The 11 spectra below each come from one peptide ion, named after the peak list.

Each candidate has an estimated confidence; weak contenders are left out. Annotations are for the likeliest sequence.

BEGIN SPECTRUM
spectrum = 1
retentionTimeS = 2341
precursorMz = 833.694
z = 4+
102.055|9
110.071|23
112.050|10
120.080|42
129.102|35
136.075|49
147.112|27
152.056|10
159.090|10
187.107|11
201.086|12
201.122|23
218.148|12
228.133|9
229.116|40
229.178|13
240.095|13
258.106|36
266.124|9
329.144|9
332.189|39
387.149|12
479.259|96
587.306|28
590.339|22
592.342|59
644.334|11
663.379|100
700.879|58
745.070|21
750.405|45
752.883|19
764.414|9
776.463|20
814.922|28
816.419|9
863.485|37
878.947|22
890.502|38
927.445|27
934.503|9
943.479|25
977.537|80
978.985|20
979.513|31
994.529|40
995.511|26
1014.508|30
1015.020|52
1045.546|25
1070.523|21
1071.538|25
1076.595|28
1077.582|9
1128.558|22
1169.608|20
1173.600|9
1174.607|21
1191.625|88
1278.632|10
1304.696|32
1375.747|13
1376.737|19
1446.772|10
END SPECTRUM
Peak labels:
m/z 147.112: y1 +K
m/z 218.148: y2 +A
m/z 332.189: y3 +N
m/z 479.259: y4 +F
m/z 592.342: y5 +I
m/z 663.379: y6 +A
m/z 776.463: y7 +I
m/z 890.502: y8 +N
m/z 977.537: y9 +S
m/z 1076.595: y10 +V
m/z 1191.625: y11 +D
m/z 1304.696: y12 +I
m/z 1375.747: y13 +A
m/z 1446.772: y14 +A
m/z 266.124: b2 +HQ
m/z 590.339: b5 +KPV
m/z 1045.546: b10
m/z 1173.600: b11 +Q
m/z 587.306: b11(2+)
m/z 644.334: b13(2+) +GG
m/z 700.879: b14(2+) +I
m/z 750.405: b15(2+) +V
m/z 814.922: b16(2+) +E
m/z 878.947: b17(2+) +Q
m/z 943.479: b18(2+) +E
m/z 978.985: b19(2+) +A
m/z 1014.508: b20(2+) +A
m/z 1128.558: b22(2+) +ID
m/z 1278.632: b25(2+) +VSN
m/z 129.102: y1-H2O
m/z 201.122: y2-NH3
m/z 1174.607: y11-NH3
m/z 1071.538: y21-NH3(2+)
m/z 1169.608: b23-NH3(2+)
m/z 187.107: internal VS
m/z 201.086: internal EA
m/z 228.133: internal VQ
m/z 229.116: internal VE
m/z 240.095: internal EQ-H2O
m/z 258.106: internal EQ
m/z 329.144: internal QEA
m/z 387.149: internal EQE
m/z 102.055: Imm-E
m/z 110.071: Imm-H
m/z 120.080: Imm-F
Candidate sequences:
#1 HQKPVPAMGVQGGIVEQEAAIDVSNIAIFNAK | high, 99%
Neutral mass: 3330.747 Da

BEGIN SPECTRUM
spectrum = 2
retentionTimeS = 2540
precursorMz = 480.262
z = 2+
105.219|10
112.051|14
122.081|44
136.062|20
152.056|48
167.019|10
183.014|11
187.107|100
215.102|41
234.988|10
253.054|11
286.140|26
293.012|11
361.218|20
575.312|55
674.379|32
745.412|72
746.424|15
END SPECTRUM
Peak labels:
m/z 361.218: y3 +VSR
m/z 575.312: y5 +VD
m/z 674.379: y6 +V
m/z 745.412: y7 +A
m/z 215.102: b2 +DV
m/z 286.140: b3 +A
m/z 187.107: a2
Candidate sequences:
#1 DVAVVDVSR | high, 99%
Neutral mass: 958.509 Da

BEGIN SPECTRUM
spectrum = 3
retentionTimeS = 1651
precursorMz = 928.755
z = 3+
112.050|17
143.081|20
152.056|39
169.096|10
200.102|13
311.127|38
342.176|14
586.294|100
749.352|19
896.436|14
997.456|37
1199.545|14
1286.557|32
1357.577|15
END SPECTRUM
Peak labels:
m/z 586.294: y5
m/z 749.352: y6 +Y
m/z 896.436: y7 +F
m/z 997.456: y8 +T
m/z 1199.545: y10 +SD
m/z 1286.557: y11 +S
m/z 1357.577: y12 +A
m/z 143.081: b2 +AA
m/z 342.176: b4 +AQ
m/z 200.102: internal AQ
Candidate sequences:
#1 AAAQESGATVHM[+15.9949]GVTASSDTFYPGQER | fairly high, 90%
Neutral mass: 2783.243 Da

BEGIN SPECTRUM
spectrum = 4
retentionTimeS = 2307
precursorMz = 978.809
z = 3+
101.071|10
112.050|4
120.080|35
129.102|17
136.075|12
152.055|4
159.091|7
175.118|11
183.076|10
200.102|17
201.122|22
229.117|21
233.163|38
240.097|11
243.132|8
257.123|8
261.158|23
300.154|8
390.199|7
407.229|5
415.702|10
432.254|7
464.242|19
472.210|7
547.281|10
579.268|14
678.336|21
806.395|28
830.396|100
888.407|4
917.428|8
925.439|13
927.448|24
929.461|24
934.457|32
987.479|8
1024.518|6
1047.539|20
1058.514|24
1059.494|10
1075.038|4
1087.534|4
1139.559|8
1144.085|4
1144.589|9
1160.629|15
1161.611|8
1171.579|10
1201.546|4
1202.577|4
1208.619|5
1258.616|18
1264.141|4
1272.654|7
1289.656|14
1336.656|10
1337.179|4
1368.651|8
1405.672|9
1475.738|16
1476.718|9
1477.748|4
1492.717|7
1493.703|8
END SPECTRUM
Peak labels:
m/z 175.118: y1 +R
m/z 432.254: y3 +KE
m/z 547.281: y4 +D
m/z 830.396: y7 +PAD
m/z 415.702: y7(2+)
m/z 929.461: y8 +V
m/z 1058.514: y9 +E
m/z 1171.579: y10 +L
m/z 1258.616: y11 +S
m/z 1405.672: y12 +F
m/z 1492.717: y13 +S
m/z 1024.518: y18(2+)
m/z 1075.038: y19(2+) +T
m/z 200.102: b2 +AQ
m/z 257.123: b3 +G
m/z 472.210: b5 +NT
m/z 1201.546: b11
m/z 183.076: b2-NH3
m/z 240.097: b3-NH3
m/z 101.071: Imm-Q
m/z 120.080: Imm-F
m/z 159.091: Imm-W
Candidate sequences:
#1 AQGNTWQTSLNLQSFSLEVPADDKER | high, 99%
Neutral mass: 2933.405 Da

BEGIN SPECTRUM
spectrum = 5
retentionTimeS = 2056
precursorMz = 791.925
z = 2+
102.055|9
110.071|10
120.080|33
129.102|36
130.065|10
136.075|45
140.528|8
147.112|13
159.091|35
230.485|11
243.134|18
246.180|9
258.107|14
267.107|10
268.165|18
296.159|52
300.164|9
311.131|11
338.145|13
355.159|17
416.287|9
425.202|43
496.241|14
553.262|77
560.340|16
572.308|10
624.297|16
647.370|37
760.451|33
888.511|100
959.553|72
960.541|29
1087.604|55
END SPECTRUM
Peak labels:
m/z 147.112: y1 +K
m/z 246.180: y2 +V
m/z 416.287: y4 +AV
m/z 560.340: y6 +GS
m/z 647.370: y7 +S
m/z 760.451: y8 +I
m/z 888.511: y10 +GA
m/z 959.553: y11 +A
m/z 1087.604: y13 +GA
m/z 296.159: b3 +[-17.0265]-QAI
m/z 425.202: b4 +E
m/z 496.241: b5 +A
m/z 553.262: b6 +G
m/z 624.297: b7 +A
m/z 129.102: y1-H2O
m/z 268.165: a3
m/z 243.134: internal IE
m/z 258.107: internal EAG
m/z 102.055: Imm-E
Candidate sequences:
#1 [-17.0265]-QAIEAGAAGAISGSAVVK | high, 99%
Neutral mass: 1581.835 Da

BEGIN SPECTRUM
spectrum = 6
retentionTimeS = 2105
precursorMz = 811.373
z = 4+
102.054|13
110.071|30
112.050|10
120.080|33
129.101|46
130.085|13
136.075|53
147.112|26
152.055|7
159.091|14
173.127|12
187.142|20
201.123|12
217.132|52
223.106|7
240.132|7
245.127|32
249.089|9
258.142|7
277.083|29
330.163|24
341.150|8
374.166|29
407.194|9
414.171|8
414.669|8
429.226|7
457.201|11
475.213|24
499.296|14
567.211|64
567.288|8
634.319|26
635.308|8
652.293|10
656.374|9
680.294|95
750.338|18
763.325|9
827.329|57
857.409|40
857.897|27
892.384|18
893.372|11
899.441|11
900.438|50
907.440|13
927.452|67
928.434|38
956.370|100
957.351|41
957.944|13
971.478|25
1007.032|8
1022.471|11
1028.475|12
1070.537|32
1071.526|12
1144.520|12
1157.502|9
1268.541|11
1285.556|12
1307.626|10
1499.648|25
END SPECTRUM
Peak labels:
m/z 147.112: y1 +K
m/z 407.194: y3 +ME
m/z 634.319: y6 +GGI
m/z 899.441: y8 +HQ
m/z 1028.475: y9 +E
m/z 750.338: y13(2+)
m/z 857.409: y15(2+) +TI
m/z 567.211: b5
m/z 680.294: b6 +L
m/z 827.329: b7 +M[+15.9949]
m/z 414.171: b7(2+)
m/z 956.370: b8 +E
m/z 129.101: y1-H2O
m/z 130.085: y1-NH3
m/z 258.142: y2-H2O
m/z 1268.541: y11-NH3
m/z 330.163: internal ETV
m/z 374.166: internal EPF
m/z 475.213: internal PFET
m/z 102.054: Imm-E
m/z 110.071: Imm-H
m/z 120.080: Imm-F
m/z 414.669: b7(2+) isotope
Candidate sequences:
#1 HEDGQLM[+15.9949]EPFETVTIDVQEEHQGGIMEK | fairly high, 90%
Neutral mass: 3241.463 Da

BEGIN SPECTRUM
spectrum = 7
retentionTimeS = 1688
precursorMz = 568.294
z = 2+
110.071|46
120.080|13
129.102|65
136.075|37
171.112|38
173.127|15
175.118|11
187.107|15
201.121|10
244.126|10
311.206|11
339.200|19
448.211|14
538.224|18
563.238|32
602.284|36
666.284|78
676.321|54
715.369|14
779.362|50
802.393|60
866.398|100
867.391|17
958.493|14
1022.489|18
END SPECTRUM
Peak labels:
m/z 175.118: y1 +R
m/z 538.224: y4 +EM[+15.9949]S
m/z 666.284: y5 +Q
m/z 779.362: y6 +I
m/z 866.398: y7 +S
m/z 1022.489: y9 +GV
m/z 171.112: b2 +LG
m/z 602.284: y5-CH4SO
m/z 715.369: y6-CH4SO
m/z 958.493: y9-CH4SO
m/z 339.200: b4-H2O
m/z 173.127: internal SI-CO
m/z 187.107: internal VS
m/z 201.121: internal SI
m/z 244.126: internal GVS
Candidate sequences:
#1 LGVSIQEM[+15.9949]SR | high, 99%
Neutral mass: 1134.573 Da

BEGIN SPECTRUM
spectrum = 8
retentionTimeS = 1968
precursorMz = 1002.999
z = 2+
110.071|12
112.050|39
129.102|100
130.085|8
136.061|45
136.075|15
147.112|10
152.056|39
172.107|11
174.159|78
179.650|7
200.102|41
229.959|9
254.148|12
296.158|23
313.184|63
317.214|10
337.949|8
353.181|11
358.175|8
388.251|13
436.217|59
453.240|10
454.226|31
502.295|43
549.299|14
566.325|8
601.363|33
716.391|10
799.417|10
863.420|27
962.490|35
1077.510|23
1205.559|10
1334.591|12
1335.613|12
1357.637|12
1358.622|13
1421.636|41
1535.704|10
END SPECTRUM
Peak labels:
m/z 147.112: y1 +K
m/z 317.214: y3 +GL
m/z 388.251: y4 +A
m/z 502.295: y5 +N
m/z 601.363: y6 +V
m/z 716.391: y7 +D
m/z 863.420: y8 +M[+15.9949]
m/z 962.490: y9 +V
m/z 1077.510: y10 +D
m/z 1205.559: y11 +Q
m/z 1421.636: y13 +SE
m/z 200.102: b2 +QA
m/z 313.184: b3 +I
m/z 129.102: y1-H2O
m/z 130.085: y1-NH3
m/z 296.158: b3-NH3
m/z 353.181: b4-NH3
m/z 453.240: b5-H2O
m/z 454.226: b5-NH3
m/z 566.325: b6-H2O
m/z 172.107: a2
Candidate sequences:
#1 QAIGTLSEQDVM[+15.9949]DVNAGLK | high, 99%
Neutral mass: 2003.983 Da

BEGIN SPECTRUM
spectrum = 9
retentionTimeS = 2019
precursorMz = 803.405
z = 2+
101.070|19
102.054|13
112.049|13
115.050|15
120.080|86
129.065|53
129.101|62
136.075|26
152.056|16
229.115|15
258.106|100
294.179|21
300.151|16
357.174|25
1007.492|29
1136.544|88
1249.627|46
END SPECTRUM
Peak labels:
m/z 294.179: y2 +FK
m/z 1007.492: y9
m/z 1136.544: y10 +E
m/z 1249.627: y11 +I
m/z 129.065: b2 +GA
m/z 258.106: b3 +E
m/z 357.174: b4 +V
m/z 129.101: y1-H2O
m/z 101.070: a2
m/z 229.115: internal EV
m/z 300.151: internal AEV
m/z 102.054: Imm-E
m/z 120.080: Imm-F
Candidate sequences:
#1 GAEVIEGEEGEIVFK | fairly high, 90%
Neutral mass: 1604.795 Da

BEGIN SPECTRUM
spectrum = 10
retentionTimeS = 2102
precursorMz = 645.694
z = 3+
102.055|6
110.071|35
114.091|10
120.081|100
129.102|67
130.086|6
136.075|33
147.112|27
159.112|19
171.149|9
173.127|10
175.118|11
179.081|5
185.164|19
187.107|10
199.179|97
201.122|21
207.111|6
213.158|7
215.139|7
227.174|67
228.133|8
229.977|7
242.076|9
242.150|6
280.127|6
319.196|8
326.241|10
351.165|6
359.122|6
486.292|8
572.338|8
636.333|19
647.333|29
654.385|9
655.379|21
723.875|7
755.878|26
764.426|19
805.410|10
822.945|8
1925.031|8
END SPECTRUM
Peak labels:
m/z 147.112: y1 +K
m/z 319.196: y3 +TA
m/z 636.333: y6 +GM[+15.9949]I
m/z 764.426: y7 +K
m/z 755.878: y13(2+)
m/z 805.410: y14(2+) +V
m/z 227.174: b2 +IL
m/z 326.241: b3 +V
m/z 654.385: b6 +VND
m/z 129.102: y1-H2O
m/z 130.086: y1-NH3
m/z 201.122: y2-NH3
m/z 572.338: y6-CH4SO
m/z 723.875: y13-CH4SO(2+)
m/z 199.179: a2
m/z 185.164: internal LV-CO
m/z 213.158: internal LV
m/z 215.139: internal IT
m/z 242.150: internal QL
m/z 102.055: Imm-E
m/z 120.081: Imm-F
Candidate sequences:
#1 ILVVNDEFQLKGM[+15.9949]ITAK | high, 99%
Neutral mass: 1934.060 Da

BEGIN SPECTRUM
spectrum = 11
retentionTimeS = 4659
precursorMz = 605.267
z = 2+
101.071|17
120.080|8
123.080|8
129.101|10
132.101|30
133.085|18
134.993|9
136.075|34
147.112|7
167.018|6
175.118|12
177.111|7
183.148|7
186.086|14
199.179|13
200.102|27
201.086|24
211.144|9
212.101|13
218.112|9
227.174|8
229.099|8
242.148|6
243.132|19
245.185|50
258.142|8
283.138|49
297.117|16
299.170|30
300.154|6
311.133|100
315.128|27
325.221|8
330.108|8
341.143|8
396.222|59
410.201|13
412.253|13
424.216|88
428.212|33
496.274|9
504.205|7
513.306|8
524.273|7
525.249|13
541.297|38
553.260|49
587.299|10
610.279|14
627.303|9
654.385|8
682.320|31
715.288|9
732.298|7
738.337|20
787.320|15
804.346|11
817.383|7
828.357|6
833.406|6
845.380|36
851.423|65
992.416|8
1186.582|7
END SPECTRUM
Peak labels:
m/z 218.112: y2 +QA
m/z 211.144: b2 +IP
m/z 682.320: b6
m/z 845.380: b7 +Y
m/z 992.416: b8 +M[+15.9949]
m/z 200.102: y2-H2O
m/z 201.086: y2-NH3
m/z 804.346: y7-CH4SO
m/z 828.357: b7-NH3
m/z 183.148: a2
m/z 817.383: a7
m/z 101.071: Imm-Q
m/z 136.075: Imm-Y
Candidate sequences:
#1 IPMPENYM[+15.9949]QA | fairly high, 90%
Neutral mass: 1208.519 Da

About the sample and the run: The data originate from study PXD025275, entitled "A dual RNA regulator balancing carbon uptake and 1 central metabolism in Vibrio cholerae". organism=Vibrio cholerae O1 biovar El Tor str. N16961. Conditions of this sample: material: cell lysate immunoprecipitate; genotype: wild type with empty vector control; treatment: anti-FLAG pull-down; medium: LB; time: mid-log phase. The proteins were cleaved with trypsin. These are HCD spectra acquired on Q Exactive Plus.